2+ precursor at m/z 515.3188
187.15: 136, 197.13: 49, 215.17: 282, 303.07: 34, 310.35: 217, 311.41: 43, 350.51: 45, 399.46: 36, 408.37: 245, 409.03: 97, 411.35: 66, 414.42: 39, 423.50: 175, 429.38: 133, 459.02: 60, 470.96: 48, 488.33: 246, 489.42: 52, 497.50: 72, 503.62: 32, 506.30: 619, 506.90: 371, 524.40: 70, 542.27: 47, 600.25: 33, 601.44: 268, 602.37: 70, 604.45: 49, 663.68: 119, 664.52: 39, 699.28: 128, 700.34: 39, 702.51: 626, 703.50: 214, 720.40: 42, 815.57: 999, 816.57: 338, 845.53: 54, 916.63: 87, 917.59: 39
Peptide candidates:
  ITITINNLK (99%)
Modified residues: none | Elemental formula: C46H84N12O14 | Calculated mass: 1028.6230 Da | Precursor mass error: +0.1 ppm | Observed mass: 1028.623 Da
Peak identities:
187.15: 136 = a2, 197.13: 49 = b2-H2O, 215.17: 282 = b2, 303.07: 34 = unassigned, 310.35: 217 = b3-H2O, 311.41: 43 = unassigned, 350.51: 45 = unassigned, 399.46: 36 = unassigned, 408.37: 245 = y7(2+), 409.03: 97 = unassigned, 411.35: 66 = b4-H2O, 414.42: 39 = unassigned, 423.50: 175 = unassigned, 429.38: 133 = b4, 459.02: 60 = y8(2+), 470.96: 48 = unassigned, 488.33: 246 = y4, 489.42: 52 = y4 isotope, 497.50: 72 = unassigned, 503.62: 32 = unassigned, 506.30: 619 = prec-H2O(2+), 506.90: 371 = unassigned, 524.40: 70 = b5-H2O, 542.27: 47 = unassigned, 600.25: 33 = unassigned, 601.44: 268 = y5, 602.37: 70 = y5 isotope, 604.45: 49 = unassigned, 663.68: 119 = unassigned, 664.52: 39 = unassigned, 699.28: 128 = unassigned, 700.34: 39 = unassigned, 702.51: 626 = y6, 703.50: 214 = y6 isotope, 720.40: 42 = unassigned, 815.57: 999 = y7, 816.57: 338 = y7 isotope, 845.53: 54 = unassigned, 916.63: 87 = y8, 917.59: 39 = y8 isotope

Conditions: Species listed for the study: Bathymodiolus thermophilus and Bathymodiolus azoricus. Sample conditions: material: gill tissue. The sample was digested using trypsin. The fragment scans are low resolution (about ±0.5 m/z).